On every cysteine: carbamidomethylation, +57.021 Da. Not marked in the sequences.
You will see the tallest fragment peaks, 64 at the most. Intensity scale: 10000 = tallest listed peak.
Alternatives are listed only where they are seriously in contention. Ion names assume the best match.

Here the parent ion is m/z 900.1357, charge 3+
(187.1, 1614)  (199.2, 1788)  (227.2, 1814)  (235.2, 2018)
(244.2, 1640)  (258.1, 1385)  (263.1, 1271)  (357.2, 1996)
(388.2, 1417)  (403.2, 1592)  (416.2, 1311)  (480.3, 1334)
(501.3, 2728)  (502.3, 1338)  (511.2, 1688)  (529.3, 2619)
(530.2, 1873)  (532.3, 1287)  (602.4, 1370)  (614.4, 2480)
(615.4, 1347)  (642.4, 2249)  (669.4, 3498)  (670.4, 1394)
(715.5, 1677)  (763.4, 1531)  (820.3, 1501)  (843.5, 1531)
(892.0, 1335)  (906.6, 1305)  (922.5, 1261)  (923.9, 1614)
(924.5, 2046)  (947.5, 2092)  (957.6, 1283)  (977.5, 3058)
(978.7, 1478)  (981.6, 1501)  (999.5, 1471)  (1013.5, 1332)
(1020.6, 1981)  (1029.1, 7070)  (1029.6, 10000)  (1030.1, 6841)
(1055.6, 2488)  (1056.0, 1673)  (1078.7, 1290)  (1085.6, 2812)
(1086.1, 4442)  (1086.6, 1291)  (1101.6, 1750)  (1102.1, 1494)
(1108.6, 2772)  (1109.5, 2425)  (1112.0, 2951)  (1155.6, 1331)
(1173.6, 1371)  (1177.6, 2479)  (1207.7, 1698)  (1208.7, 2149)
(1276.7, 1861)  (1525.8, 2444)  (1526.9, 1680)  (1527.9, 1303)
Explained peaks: a3 or y2-NH3 at 258.1, y3 at 388.2, a5 at 501.3, b5-H2O at 511.2, b5 at 529.3, a6 at 614.4, b6 at 642.4, y13(2+) at 763.4, y16(2+) at 923.9, y18(2+) at 1029.1, y19(2+) at 1085.6, b11-H2O at 1155.6, b11 at 1173.6, b23(2+) at 1276.7, y13 at 1525.8, y13 13C at 1526.9
Top hit: LGDGWLPIGYTPELFEDHAAQIKK
Reliability: 90%
Modifications: none; Calculated mass: 2697.3803 Da; Mass error: +1.9 ppm; Bond coverage: 6 of 23; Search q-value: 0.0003; Protein: Luciferase family protein (Nmar_1109, A9A4M7); Position in protein: 195-218; Measured neutral mass: 2697.385 Da; Order not shown by the fragments: L1-W5, P7-I8, G9-T11, P12-Q21, I22-K23

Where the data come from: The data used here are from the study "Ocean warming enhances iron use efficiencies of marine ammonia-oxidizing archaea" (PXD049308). Sample species: Nitrosopumilus maritimus SCM1. Conditions of this sample: strain: SCM1; material: whole cells; medium: trace metal clean medium with 1 mM ammonia. Digested with trypsin. The instrument used was Orbitrap Fusion. MS2 resolution: low (0.5 m/z tolerance).